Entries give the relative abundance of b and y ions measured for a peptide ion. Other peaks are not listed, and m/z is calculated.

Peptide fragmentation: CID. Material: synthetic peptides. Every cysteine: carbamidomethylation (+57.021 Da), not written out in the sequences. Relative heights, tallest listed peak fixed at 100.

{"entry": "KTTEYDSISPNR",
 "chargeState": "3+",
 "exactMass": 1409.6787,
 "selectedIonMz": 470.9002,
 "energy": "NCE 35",
 "data": [[145.085, 1, "y(2)++"], [166.102, 1, "b(3)++"], [175.119, 13, "y(1)"], [193.611, 13, "y(3)++"], [230.150, 5, "b(2)"], [237.127, 47, "y(4)++"], [289.162, 8, "y(2)"], [293.669, 10, "y(5)++"], [312.155, 2, "b(5)++"], [331.198, 3, "b(3)"], [337.185, 8, "y(6)++"], [369.669, 10, "b(6)++"], [386.215, 100, "y(3)"], [394.698, 5, "y(7)++"], [413.185, 31, "b(7)++"], [460.240, 5, "b(4)"], [473.247, 11, "y(4)"], [476.230, 1, "y(8)++"], [513.243, 63, "b(9)++"], [540.751, 1, "y(9)++"], [561.769, 2, "b(10)++"], [586.331, 13, "y(5)"], [591.275, 4, "y(10)++"], [618.791, 2, "b(11)++"], [623.304, 6, "b(5)"], [641.799, 8, "y(11)++"], [673.363, 3, "y(6)"], [738.330, 12, "b(6)"], [788.390, 1, "y(7)"], [825.362, 40, "b(7)"], [938.447, 22, "b(8)"], [951.453, 1, "y(8)"], [1025.479, 3, "b(9)"], [1080.496, 1, "y(9)"]]}

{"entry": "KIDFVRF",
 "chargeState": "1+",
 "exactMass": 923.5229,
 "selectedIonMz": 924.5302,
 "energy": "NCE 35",
 "data": [[322.187, 2, "y(2)"], [357.213, 1, "b(3)"], [421.256, 16, "y(3)"], [504.282, 2, "b(4)"], [568.324, 100, "y(4)"], [603.350, 7, "b(5)"], [683.351, 8, "y(5)"], [759.451, 47, "b(6)"], [796.435, 3, "y(6)"]]}

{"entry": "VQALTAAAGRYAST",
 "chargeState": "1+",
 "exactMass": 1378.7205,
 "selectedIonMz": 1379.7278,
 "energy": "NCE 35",
 "data": [[412.255, 1, "b(4)"], [441.198, 7, "y(4)"], [513.303, 1, "b(5)"], [584.340, 10, "b(6)"], [597.299, 6, "y(5)"], [654.321, 9, "y(6)"], [655.377, 4, "b(7)"], [725.358, 4, "y(7)"], [726.414, 12, "b(8)"], [796.395, 15, "y(8)"], [867.432, 17, "y(9)"], [939.537, 64, "b(10)"], [968.480, 17, "y(10)"], [1081.564, 9, "y(11)"], [1102.600, 19, "b(11)"], [1152.601, 25, "y(12)"], [1173.637, 23, "b(12)"], [1260.670, 100, "b(13)"], [1280.659, 2, "y(13)"]]}

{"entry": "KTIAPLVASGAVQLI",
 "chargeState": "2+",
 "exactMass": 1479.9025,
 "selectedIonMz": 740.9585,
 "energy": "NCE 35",
 "data": [[230.150, 1, "b(2)"], [245.186, 6, "y(2)"], [343.234, 5, "b(3)"], [362.242, 1, "b(7)++"], [373.245, 9, "y(3)"], [397.760, 1, "b(8)++"], [414.271, 35, "b(4)"], [441.276, 1, "b(9)++"], [469.787, 5, "b(10)++"], [472.313, 3, "y(4)"], [505.306, 5, "b(11)++"], [511.324, 3, "b(5)"], [543.350, 1, "y(5)"], [600.372, 4, "y(6)"], [624.408, 12, "b(6)"], [675.411, 100, "b(14)++"], [687.404, 17, "y(7)"], [723.476, 59, "b(7)"], [758.441, 36, "y(8)"], [794.513, 30, "b(8)"], [857.509, 6, "y(9)"], [881.545, 11, "b(9)"], [938.567, 4, "b(10)"], [970.593, 2, "y(10)"], [1009.604, 20, "b(11)"], [1067.646, 37, "y(11)"], [1108.672, 44, "b(12)"], [1138.683, 14, "y(12)"], [1236.731, 29, "b(13)"], [1251.767, 2, "y(13)"], [1349.815, 1, "b(14)"], [1352.815, 1, "y(14)"]]}

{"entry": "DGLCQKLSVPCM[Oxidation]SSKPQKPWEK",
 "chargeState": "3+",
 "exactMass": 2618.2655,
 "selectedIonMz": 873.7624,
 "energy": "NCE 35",
 "data": [[276.155, 1, "y(2)"], [280.147, 1, "y(4)++"], [286.140, 2, "b(3)"], [344.195, 1, "y(5)++"], [351.666, 1, "b(6)++"], [408.208, 1, "b(7)++"], [408.224, 1, "y(6)++"], [446.170, 4, "b(4)"], [462.235, 2, "y(3)"], [501.258, 1, "b(9)++"], [520.798, 2, "y(8)++"], [549.784, 1, "b(10)++"], [559.287, 29, "y(4)"], [564.314, 1, "y(9)++"], [574.229, 4, "b(5)"], [607.830, 2, "y(10)++"], [629.800, 1, "b(11)++"], [681.348, 3, "y(11)++"], [687.382, 6, "y(5)"], [702.324, 6, "b(6)"], [703.317, 3, "b(12)++"], [746.833, 6, "b(13)++"], [761.363, 4, "y(12)++"], [790.349, 2, "b(14)++"], [809.889, 100, "y(13)++"], [815.408, 22, "b(7)"], [815.441, 22, "y(6)"], [854.397, 3, "b(15)++"], [859.424, 9, "y(14)++"], [902.440, 19, "b(8)"], [902.923, 19, "b(16)++"], [902.940, 19, "y(15)++"], [912.494, 45, "y(7)"], [959.482, 38, "y(16)++"], [1001.508, 40, "b(9)"], [1023.529, 21, "y(17)++"], [1031.000, 20, "b(18)++"], [1040.589, 6, "y(8)"], [1079.526, 9, "b(19)++"], [1087.558, 9, "y(18)++"], [1098.561, 2, "b(10)"], [1127.621, 5, "y(9)"], [1167.574, 8, "y(19)++"], [1172.566, 5, "b(20)++"], [1214.653, 6, "y(10)"], [1237.087, 6, "b(21)++"], [1252.627, 1, "y(21)++"], [1258.592, 2, "b(11)"], [1361.688, 2, "y(11)"], [1405.627, 1, "b(12)"], [1492.659, 1, "b(13)"], [1521.719, 1, "y(12)"], [1579.691, 1, "b(14)"], [1618.772, 2, "y(13)"], [1707.786, 1, "b(15)"], [1804.839, 1, "b(16)"], [1804.872, 1, "y(15)"], [1932.898, 1, "b(17)"]]}